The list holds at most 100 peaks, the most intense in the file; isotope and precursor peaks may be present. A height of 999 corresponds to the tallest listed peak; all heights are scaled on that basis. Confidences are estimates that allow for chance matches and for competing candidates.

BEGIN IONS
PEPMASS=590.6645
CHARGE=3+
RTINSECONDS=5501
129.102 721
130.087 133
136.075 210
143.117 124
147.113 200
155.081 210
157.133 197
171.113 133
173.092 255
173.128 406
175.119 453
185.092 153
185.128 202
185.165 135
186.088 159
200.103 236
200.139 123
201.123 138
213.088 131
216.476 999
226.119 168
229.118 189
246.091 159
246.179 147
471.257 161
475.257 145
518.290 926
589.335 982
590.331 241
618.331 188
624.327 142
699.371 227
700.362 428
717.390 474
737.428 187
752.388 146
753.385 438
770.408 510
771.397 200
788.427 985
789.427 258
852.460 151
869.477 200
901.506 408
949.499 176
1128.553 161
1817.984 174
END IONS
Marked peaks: 129.102 (y1-H2O), 130.087 (y1-NH3), 143.117 (internal AV-CO), 147.113 (y1), 155.081 (b2-H2O), 157.133 (internal IA-CO), 171.113 (internal AV), 173.092 (b2), 185.128 (internal IA), 186.088 (internal AN), 200.103 (internal AQ), 201.123 (internal VE-CO), 226.119 (b3-H2O), 229.118 (internal VE), 246.179 (y2), 471.257 (b5), 518.290 (y5), 624.327 (b7-NH3), 699.371 (y7-H2O), 700.362 (y7-NH3), 717.390 (y7), 752.388 (b8-H2O), 753.385 (b8-NH3), 770.408 (b8), 771.397 (y8-NH3), 788.427 (y8), 789.427 (y8 isotope), 852.460 (b9-NH3), 869.477 (b9), 901.506 (y9)
Best candidate: ATANIAVEVLAQAGSQVK
Probability: 0.99
Lower-ranked matches: none in contention
Modifications: none
Elemental formula: C76H132N22O26
Precursor error: +1.9 ppm
Cleavages seen: 9 of 17
Protein: Fe-S cluster assembly protein SufD (sufD, A0AAX1K0Z8)
Organism: Streptococcus mutans
Order taken from the database: A1-T2, A3-I5, A6-E8, Q12-A13, G14-Q16

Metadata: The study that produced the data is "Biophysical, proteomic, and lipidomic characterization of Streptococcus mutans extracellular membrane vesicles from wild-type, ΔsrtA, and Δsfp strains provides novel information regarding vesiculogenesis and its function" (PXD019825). The sample comes from Streptococcus mutans serotype C. Sample details: material: cytoplasmic membrane; medium: Terleckyj defined medium; genotype: sfp deletion. The digest was prepared with trypsin. MS instrument: Q Exactive HF.